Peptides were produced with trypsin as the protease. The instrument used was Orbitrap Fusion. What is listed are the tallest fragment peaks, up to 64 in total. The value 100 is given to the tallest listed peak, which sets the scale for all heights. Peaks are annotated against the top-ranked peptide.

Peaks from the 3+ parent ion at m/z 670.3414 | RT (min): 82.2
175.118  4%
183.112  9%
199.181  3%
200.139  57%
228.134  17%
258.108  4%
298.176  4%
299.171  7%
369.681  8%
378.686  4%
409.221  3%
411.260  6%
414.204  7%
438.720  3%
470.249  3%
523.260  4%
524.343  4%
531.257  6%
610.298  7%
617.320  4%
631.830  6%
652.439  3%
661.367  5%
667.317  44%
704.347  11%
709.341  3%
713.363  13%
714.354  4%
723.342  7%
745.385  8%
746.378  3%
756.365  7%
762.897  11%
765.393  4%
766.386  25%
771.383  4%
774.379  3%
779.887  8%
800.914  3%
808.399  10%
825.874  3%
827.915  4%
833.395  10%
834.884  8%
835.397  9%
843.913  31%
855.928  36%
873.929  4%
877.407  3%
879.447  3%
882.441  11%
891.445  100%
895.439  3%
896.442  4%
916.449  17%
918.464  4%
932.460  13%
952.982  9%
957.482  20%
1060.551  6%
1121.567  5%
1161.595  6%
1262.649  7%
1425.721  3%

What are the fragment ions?
175.12 (y1) | 470.25 (y4) | 617.32 (y5) | 704.35 (y6) | 833.40 (y7) | 932.46 (y8) | 1060.55 (y9) | 1161.60 (y10) | 1262.65 (y11) | 631.83 (y11++) | 1425.72 (y12) | 713.36 (y12++) | 762.90 (y13++) | 855.93 (y15++) | 891.45 (y16++) | 228.13 (b2) | 299.17 (b3) | 882.44 (y16-H2O++) | 200.14 (a2) | 258.11 (internal AGE)

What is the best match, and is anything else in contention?
1. NIAGEVYTTKVESFTHGR 99%
Probably co-isolated: RGDIGSTSAAYATGHLGAVQVGSNAYR, 4+, precursor 670.59. Ions: 409.22 (y3) | 523.26 (y4) | 610.30 (y5) | 667.32 (y6) | 766.39 (y7) | 774.38 (b8) | 916.45 (b10) | 1121.57 (y11)